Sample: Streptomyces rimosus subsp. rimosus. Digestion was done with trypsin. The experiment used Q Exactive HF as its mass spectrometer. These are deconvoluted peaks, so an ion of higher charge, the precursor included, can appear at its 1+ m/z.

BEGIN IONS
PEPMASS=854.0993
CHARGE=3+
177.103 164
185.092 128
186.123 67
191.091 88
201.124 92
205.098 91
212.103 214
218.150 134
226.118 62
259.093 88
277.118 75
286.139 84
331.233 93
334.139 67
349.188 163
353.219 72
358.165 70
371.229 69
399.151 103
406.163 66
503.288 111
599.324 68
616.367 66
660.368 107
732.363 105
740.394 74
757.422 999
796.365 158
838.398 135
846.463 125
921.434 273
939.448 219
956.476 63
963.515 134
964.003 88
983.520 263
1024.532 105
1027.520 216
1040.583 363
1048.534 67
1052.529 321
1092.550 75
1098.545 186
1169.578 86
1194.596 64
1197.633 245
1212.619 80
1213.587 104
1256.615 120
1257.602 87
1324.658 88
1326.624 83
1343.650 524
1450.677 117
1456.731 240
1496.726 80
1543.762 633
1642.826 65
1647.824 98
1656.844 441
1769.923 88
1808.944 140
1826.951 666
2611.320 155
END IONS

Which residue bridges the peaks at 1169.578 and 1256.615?
Measured gap 87.037 versus residue mass 87.032: a match to serine (S).

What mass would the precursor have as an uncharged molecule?
M = (m/z − 1.00728) × 3 = 2559.276 Da.

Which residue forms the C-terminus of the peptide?
K (lysine).

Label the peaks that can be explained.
[(1826.951, "y18+"), (1543.762, "y15+"), (1343.650, "y13+"), (1656.844, "y16+"), (983.520, "y9+"), (1456.731, "y14+"), (212.103, "b3-H2O+"), (1098.545, "y10+"), (177.103, "internal GF-CO"), (1808.944, "y18-H2O+"), (218.150, "y2+"), (963.515, "y19++"), (846.463, "y8+"), (1256.615, "y12+"), (503.288, "y5+"), (331.233, "y3+"), (201.124, "y2-NH3+"), (205.098, "internal GF"), (259.093, "internal EE"), (1769.923, "y17+"), (1169.578, "y11+"), (286.139, "internal EVG"), (1326.624, "y13-NH3+"), (1092.550, "y21++"), (277.118, "internal FE"), (371.229, "internal GLLS"), (334.139, "internal GFE"), (616.367, "y6+"), (406.163, "internal FEE"), (1194.596, "y23++")]

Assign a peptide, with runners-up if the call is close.
  ATGFEEVGLLSLSSADHTEIGDIAK (very strong, 99%)

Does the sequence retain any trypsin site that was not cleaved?
No.

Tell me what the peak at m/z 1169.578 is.
At m/z 1169.578: y11+, corresponding to the last 11 residues (ADHTEIGDIAK), charge 1+.

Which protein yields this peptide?
Radical SAM superfamily protein (SRIMR7_27150, A0ABY3Z8I3), residues 313 to 337.

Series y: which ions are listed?
y2, y3, y5, y6, y8, y9, y10, y11, y12, y13, y14, y15, y16, y17, y18, y19, y21 and y23.